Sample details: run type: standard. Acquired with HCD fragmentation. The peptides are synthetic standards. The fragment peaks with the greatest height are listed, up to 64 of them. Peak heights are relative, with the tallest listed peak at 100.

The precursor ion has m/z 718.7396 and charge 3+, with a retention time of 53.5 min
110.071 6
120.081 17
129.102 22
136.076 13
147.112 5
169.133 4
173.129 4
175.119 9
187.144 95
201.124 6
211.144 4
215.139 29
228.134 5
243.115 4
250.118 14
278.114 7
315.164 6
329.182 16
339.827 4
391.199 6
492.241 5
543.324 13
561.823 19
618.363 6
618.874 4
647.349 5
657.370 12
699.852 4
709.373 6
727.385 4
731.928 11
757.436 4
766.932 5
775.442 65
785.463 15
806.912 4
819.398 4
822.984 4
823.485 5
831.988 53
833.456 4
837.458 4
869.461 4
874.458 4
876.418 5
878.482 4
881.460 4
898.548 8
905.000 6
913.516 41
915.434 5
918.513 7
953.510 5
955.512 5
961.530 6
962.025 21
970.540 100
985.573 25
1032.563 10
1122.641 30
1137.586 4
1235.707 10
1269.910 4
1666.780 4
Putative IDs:
#1 TLNYLSNLLHSIKNPLGTR (confidence 0.99)
PTMs: none | Monoisotopic mass: 2153.1957 Da | Bonds covered: 13 of 18 | Measured neutral mass: 2153.197 Da
Labelled peaks: imm H (110.071) | imm Y (136.076) | internal LS-CO (173.129) | y1 (175.119) | a2 (187.144) | internal LS (201.124) | internal PL (211.144) | b2 (215.139) | internal LN (228.134) | internal NY-CO (250.118) | internal NY (278.114) | internal LSN (315.164) | b3 (329.182) | internal LNY (391.199) | b4 (492.241) | y5 (543.324) | y10 2+ (561.823) | y11 2+ (618.363) | y6 (657.370) | y13 2+ (731.928) | y14-NH3 2+ (766.932) | y14 2+ (775.442) | y7 (785.463) | y15-H2O 2+ (822.984) | y15-H2O 2+ iso1 (823.485) | y15 2+ (831.988) | y8 (898.548) | y16-NH3 2+ (905.000) | y16 2+ (913.516) | y17-H2O 2+ (961.530) | y17-NH3 2+ (962.025) | y17 2+ (970.540) | y9 (985.573) | b9 (1032.563) | y10 (1122.641) | y11 (1235.707)